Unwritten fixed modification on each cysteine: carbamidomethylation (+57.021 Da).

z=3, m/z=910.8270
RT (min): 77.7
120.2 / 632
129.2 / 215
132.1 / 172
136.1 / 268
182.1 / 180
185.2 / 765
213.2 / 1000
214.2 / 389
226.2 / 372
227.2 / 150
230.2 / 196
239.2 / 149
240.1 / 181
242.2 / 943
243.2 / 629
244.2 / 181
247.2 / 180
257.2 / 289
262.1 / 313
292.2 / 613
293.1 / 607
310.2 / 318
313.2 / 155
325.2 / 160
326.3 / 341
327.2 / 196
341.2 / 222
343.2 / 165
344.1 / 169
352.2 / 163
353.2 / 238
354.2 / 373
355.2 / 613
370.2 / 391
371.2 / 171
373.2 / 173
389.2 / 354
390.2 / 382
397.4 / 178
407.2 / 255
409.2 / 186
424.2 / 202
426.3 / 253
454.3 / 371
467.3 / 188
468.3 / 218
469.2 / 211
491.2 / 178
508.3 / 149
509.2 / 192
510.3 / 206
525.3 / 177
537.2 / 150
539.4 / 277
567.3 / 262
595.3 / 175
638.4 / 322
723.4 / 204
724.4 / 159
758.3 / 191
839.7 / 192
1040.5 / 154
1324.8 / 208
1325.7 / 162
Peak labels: 182.1 = y_1, 310.2 = y_2, 424.2 = y_3, 213.2 = b_2, 326.3 = b_3, 454.3 = b_4, 567.3 = b_5, 638.4 = b_6, 1324.8 = b_12, 839.7 = b_15²⁺, 292.2 = y_2-H2O, 407.2 = y_3-NH3, 185.2 = a_2, 426.3 = a_4, 539.4 = a_5, 120.2 = immonium F, 136.1 = immonium Y, 1325.7 = b_12 M+1
ID: VLLQLALTQTKDPQQIQQIFNQY
Match confidence: 0.90
Mods: none | Error: -5.9 ppm | Explained intensity: 36% | Cleavages seen: 10 of 22 | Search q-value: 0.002 | Observed mass: 2729.459 Da | Residues whose order the peaks leave open: V1-L2, L7-D12, P13-Q15, I16-F20

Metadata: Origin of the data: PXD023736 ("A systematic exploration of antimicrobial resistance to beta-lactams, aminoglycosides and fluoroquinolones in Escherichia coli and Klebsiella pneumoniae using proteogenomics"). The origin of the sample is Escherichia coli. Digestion was done with trypsin. Instrument: Orbitrap Fusion Lumos; fragmentation: HCD. Fragment masses are of low resolution, good to about 0.5 m/z.